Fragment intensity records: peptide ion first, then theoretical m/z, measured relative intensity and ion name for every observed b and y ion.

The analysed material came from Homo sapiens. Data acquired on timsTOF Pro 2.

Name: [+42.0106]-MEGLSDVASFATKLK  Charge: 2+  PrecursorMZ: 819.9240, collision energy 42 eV
260.197	681	y2
303.101	999	b2
360.122	422	b3
473.206	431	b4
489.340	218	y4
560.238	445	b5
560.377	236	y5
675.265	722	b6
707.445	245	y6
774.334	300	b7
794.477	481	y7
845.371	132	b8
865.514	836	y8
932.403	313	b9
964.583	295	y9
1079.609	295	y10
1150.509	377	b11
1166.642	236	y11
1336.747	186	y13
1465.790	400	y14

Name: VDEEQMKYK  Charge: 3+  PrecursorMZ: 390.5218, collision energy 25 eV
310.176	483	y2
413.710	683	y6²⁺
438.271	483	y3
473.188	339	b4
478.231	395	y7²⁺
535.745	799	y8²⁺
569.312	753	y4
697.370	349	y5
826.413	999	y6
955.455	190	y7

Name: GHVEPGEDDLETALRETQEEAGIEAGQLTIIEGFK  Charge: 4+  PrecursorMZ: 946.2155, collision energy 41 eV
351.203	545	y3
593.329	383	y5
706.413	311	y6
709.898	850	y13²⁺
807.461	999	y7
810.387	636	b15²⁺
874.908	467	b16²⁺
920.545	487	y8
925.432	739	b17²⁺
1048.604	311	y9
1049.453	480	b10
1105.625	655	y10
1118.504	350	b20²⁺
1154.022	357	b21²⁺
1176.662	208	y11
1182.533	58	b22²⁺
1239.075	726	b23²⁺
1305.705	661	y12